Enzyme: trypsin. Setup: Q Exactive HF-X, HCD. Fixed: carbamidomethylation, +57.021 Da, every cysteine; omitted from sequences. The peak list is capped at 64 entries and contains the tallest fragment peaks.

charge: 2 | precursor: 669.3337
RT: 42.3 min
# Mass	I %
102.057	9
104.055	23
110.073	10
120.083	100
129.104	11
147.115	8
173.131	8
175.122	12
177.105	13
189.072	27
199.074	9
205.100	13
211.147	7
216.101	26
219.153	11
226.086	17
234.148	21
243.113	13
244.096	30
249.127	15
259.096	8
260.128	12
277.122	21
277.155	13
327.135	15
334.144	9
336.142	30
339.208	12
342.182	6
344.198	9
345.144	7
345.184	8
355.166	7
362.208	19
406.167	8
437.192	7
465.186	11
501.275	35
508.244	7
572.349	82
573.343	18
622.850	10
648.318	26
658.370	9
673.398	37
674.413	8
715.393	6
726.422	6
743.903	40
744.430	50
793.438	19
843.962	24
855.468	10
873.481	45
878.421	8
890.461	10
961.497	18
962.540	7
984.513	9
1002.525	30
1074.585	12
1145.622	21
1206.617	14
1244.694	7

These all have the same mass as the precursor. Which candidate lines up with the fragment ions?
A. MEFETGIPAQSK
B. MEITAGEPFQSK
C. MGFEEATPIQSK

Candidate C, MGFEEATPIQSK.

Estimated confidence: secure, 99%
Fragment ions: 147.115 y1; 234.148 y2; 362.208 y3; 572.349 y5; 673.398 y6; 744.430 y7; 873.481 y8; 1002.525 y9; 1206.617 y11; 189.072 b2; 336.142 b3; 465.186 b4; 129.104 y1-H2O; 344.198 y3-H2O; 345.184 y3-NH3; 726.422 y7-H2O; 855.468 y8-H2O; 984.513 y9-H2O; 437.192 a4; 177.105 internal GF-CO; 205.100 internal GF; 211.147 internal PI; 216.101 internal QS; 249.127 internal FE-CO; 259.096 internal EE; 277.122 internal FE; 334.144 internal GFE; 339.208 internal PIQ; 406.167 internal FEE; 102.057 immonium E; 104.055 immonium M; 120.083 immonium F